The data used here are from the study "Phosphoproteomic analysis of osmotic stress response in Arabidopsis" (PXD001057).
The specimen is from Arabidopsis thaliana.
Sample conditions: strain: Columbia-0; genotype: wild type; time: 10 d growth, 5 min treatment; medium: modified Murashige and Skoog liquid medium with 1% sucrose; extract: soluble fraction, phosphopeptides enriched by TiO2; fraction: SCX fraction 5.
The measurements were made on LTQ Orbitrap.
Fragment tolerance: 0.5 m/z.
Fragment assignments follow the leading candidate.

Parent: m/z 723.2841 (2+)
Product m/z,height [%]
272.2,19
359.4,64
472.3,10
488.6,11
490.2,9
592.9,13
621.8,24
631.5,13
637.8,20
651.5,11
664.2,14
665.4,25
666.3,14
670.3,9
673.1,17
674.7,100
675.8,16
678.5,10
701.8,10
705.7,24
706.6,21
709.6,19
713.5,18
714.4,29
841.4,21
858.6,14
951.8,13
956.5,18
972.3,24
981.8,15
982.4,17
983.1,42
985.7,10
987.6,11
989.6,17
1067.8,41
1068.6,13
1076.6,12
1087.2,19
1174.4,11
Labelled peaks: 272.2 [y(2) +PR], 359.4 [y(3) +S], 488.6 [y(4) +E], 841.4 [y(7) +S(+79.97)DA], 956.5 [y(8) +D], 592.9 [y(10)^2 +VE], 490.2 [b(5)], 1174.4 [b(11)], 858.6 [y(8)-H3PO4], 987.6 [y(9)-H3PO4], 472.3 [b(5)-H2O], 989.6 [b(10)-H3PO4], 1076.6 [b(11)-H3PO4], 674.7 [precursor-H3PO4^2], 714.4 [precursor-H2O^2]
Hits:
  GFGVEDS(+79.97)DAESPR, probability 0.95
Mods: phosphorylation on S7
Elemental formula: C56H85N16O27P
Calculated mass: 1444.5508 Da
Share of listed intensity explained: 44%
Cleavages seen: 6 of 12
Protein match: Rho GTPase-activating protein 6 (ROPGAP6, Q9FMP8)
Position in protein: 446-458
Species: Arabidopsis thaliana
Order taken from the database: G1-G3, V4-E5, S7-A9, P12-R13